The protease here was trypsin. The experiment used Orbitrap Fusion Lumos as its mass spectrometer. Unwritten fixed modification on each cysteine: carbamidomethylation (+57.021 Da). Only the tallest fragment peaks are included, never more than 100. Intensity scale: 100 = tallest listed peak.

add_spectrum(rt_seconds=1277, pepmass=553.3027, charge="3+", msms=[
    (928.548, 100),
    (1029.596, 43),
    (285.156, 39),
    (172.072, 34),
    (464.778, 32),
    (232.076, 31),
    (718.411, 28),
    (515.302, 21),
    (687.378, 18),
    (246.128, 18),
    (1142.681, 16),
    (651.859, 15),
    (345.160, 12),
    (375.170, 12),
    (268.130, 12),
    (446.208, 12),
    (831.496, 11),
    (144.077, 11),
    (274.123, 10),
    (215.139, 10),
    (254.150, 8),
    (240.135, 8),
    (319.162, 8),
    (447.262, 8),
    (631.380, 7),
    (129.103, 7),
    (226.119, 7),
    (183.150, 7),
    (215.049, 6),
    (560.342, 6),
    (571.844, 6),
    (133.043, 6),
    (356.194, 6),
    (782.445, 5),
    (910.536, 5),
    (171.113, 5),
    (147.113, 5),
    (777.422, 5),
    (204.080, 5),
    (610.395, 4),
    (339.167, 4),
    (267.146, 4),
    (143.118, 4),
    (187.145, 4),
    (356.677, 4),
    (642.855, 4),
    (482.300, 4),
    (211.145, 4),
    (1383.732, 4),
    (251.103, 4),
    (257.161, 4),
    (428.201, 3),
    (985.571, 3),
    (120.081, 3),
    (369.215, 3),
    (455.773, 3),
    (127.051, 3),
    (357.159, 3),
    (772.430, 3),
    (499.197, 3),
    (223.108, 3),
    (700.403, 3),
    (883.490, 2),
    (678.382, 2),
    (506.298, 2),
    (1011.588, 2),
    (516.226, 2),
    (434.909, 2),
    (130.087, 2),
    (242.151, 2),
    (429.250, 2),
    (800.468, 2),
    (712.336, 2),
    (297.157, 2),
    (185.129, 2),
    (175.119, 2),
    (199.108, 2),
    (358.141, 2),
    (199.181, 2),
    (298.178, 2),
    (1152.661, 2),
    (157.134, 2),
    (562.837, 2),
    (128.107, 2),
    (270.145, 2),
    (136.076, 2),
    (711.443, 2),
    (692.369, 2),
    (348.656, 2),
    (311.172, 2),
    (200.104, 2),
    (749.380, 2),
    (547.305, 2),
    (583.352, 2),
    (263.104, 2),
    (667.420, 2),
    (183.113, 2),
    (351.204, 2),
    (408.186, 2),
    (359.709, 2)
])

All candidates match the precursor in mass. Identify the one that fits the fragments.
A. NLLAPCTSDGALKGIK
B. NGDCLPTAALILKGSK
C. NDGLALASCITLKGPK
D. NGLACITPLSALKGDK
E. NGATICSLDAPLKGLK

Best fit: D
The b and y ion matches total 2 for A, 3 for B, 2 for C, 21 for D and 3 for E.

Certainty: confident, 99%
What each peak is: 928.548 [y9+]; 1029.596 [y10+]; 285.156 [b3+]; 172.072 [b2+]; 464.778 [y9++]; 232.076 [internal AC]; 718.411 [y7+]; 515.302 [y10++]; 687.378 [y13++]; 246.128 [internal CI-CO]; 1142.681 [y11+]; 651.859 [y12++]; 345.160 [internal LAC]; 375.170 [internal CIT]; 268.130 [b3-NH3+]; 446.208 [internal ACIT]; 831.496 [y8+]; 144.077 [a2+]; 274.123 [internal CI]; 215.139 [internal IT]; 319.162 [y3+]; 447.262 [y4+]; 631.380 [y6+]; 129.103 [y1-H2O+]; 183.150 [internal PL-CO]; 560.342 [y5+]; 571.844 [y11++]; 133.043 [Imm-C(cam)]; 356.194 [b4+]; 910.536 [y9-H2O+]; 171.113 [internal GL]; 147.113 [y1+]; 204.080 [internal AC-CO]; 610.395 [internal PLSALK]; 339.167 [b4-NH3+]; 267.146 [b3-H2O+]; 143.118 [internal GL-CO]; 187.145 [internal IT-CO]; 642.855 [y12-H2O++]; 482.300 [internal PLSAL]; 211.145 [internal PL]; 257.161 [a3+]; 369.215 [internal PLSA]; 455.773 [y9-H2O++]; 357.159 [internal CIT-H2O]; 772.430 [y15++]; 499.197 [b5-NH3+]; 700.403 [y7-H2O+]; 506.298 [y10-H2O++]; 1011.588 [y10-H2O+]; 516.226 [b5+]; 130.087 [y1-NH3+]; 242.151 [internal GLA]; 429.250 [y4-H2O+]; 185.129 [internal LA]; 199.108 [internal TP]; 298.178 [internal PLS]; 157.134 [internal LA-CO]; 562.837 [y11-H2O++]; 547.305 [p-H2O+++]; 359.709 [y7++]